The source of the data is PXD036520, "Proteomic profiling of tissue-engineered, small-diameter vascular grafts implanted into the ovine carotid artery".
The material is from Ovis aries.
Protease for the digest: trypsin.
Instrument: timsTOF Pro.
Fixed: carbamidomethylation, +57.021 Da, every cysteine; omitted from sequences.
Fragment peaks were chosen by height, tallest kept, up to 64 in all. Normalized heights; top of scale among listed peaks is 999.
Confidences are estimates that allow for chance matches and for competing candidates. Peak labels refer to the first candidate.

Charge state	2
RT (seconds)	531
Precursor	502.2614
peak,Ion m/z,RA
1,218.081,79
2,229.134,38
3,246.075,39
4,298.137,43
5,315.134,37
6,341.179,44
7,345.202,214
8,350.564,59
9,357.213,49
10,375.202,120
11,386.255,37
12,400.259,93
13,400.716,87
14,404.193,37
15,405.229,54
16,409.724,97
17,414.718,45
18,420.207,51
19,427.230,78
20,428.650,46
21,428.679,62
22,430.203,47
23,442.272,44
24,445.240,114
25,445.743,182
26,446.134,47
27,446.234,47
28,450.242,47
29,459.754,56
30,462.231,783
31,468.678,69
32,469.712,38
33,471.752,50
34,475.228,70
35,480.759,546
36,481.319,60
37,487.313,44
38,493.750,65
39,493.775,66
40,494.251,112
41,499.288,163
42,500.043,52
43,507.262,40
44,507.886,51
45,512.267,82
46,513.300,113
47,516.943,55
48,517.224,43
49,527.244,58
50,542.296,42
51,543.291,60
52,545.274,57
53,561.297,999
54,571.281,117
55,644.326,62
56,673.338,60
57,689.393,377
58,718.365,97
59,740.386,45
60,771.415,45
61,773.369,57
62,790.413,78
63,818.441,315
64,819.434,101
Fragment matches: y2-NH3 229.134 | y3 375.202 | b4-H2O 427.230 | b4 445.240 | y4 462.231 | parent-NH3^2+ 493.750 | b5 542.296
Putative peptide: TSQKPSEAR - 85%; else anything else - 15%
Mods: none
Calculated monoisotopic mass: 1002.5094 Da
Share of listed intensity explained: 18%
Cleavages seen: 3 of 8
Protein match: Dynein axonemal light chain 1 (JEQ12_018452, A0A6P3E811)
Residues: 18-26
Organism: Ovis aries
Precursor neutral mass: 1002.508 Da